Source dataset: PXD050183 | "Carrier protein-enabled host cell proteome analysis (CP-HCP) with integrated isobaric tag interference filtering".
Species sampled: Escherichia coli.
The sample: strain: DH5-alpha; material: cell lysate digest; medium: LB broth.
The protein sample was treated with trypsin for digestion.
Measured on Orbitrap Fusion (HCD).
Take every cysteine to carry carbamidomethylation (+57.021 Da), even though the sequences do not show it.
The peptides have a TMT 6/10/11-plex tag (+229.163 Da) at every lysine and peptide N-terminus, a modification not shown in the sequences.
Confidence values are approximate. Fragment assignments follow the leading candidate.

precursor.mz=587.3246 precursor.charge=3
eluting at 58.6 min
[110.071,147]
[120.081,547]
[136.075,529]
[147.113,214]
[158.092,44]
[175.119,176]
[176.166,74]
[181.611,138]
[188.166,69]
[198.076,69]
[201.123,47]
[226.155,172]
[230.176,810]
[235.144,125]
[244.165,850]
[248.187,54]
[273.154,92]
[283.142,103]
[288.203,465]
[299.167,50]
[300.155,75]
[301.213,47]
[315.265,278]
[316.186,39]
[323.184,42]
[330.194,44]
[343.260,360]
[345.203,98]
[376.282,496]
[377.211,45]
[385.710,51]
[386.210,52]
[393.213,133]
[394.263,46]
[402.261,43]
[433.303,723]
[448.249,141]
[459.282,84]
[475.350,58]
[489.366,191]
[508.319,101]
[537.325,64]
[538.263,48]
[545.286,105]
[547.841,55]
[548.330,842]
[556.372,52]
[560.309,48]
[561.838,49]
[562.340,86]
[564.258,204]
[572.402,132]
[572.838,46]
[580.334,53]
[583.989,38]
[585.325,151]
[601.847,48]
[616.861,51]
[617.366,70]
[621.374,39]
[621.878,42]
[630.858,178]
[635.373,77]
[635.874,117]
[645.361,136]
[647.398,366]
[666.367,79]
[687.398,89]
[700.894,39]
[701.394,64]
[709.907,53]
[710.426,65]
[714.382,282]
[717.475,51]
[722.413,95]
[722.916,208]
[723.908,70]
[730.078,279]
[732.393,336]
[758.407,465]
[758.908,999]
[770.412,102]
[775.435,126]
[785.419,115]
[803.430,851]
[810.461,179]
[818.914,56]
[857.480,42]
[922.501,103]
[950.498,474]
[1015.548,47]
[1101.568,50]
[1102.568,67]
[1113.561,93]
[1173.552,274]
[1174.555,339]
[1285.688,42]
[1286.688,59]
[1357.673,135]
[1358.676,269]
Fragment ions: y1 +K = 376.282; y2 +G = 433.303; y3 +D = 548.330; y4 +V = 647.398; y5 +Y = 810.461; y10 = 1358.676; b1 +A = 301.213; b2 +T = 402.261; b3 +G = 459.282; b4 +W = 645.361; b5 +S = 732.393; b6 +A = 803.430; b7 +F = 950.498; b8 +Y = 1113.561; b5-H2O = 714.382; b6-H2O = 785.419; a4 = 617.366; a6 = 775.435; a7 = 922.501; immonium F = 120.081; immonium Y = 136.075
Match: ATGWSAFYVDGK
Confidence in the match: very strong
Bond coverage: 11 of 11; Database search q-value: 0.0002; Neutral mass: 1758.952 Da